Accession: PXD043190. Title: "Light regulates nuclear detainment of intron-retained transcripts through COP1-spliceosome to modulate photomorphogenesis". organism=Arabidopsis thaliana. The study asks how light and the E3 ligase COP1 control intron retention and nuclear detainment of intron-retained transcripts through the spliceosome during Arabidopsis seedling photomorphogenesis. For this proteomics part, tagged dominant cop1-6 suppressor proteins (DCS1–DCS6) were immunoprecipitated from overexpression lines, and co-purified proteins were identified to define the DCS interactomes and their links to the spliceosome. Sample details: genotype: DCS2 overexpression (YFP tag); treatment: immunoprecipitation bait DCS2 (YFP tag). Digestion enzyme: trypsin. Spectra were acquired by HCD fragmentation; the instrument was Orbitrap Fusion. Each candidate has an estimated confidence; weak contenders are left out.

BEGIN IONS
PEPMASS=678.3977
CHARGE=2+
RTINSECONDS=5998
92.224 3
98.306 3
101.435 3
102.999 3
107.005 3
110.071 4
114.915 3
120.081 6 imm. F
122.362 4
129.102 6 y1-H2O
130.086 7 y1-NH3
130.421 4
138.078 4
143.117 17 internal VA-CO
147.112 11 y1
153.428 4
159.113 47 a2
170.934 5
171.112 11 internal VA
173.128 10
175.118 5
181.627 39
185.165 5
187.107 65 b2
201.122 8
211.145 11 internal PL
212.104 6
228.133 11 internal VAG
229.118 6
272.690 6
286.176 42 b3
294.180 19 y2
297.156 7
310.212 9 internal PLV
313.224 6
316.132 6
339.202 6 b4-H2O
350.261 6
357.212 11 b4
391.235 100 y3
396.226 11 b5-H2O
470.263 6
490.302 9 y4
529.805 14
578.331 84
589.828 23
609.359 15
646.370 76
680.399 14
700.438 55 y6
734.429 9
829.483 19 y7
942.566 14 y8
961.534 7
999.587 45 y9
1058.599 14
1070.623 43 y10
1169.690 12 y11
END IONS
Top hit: SVVAGIEPLVPFK
Estimated probability: 99%
Error: -3.8 ppm
Cleavages seen: 10 of 12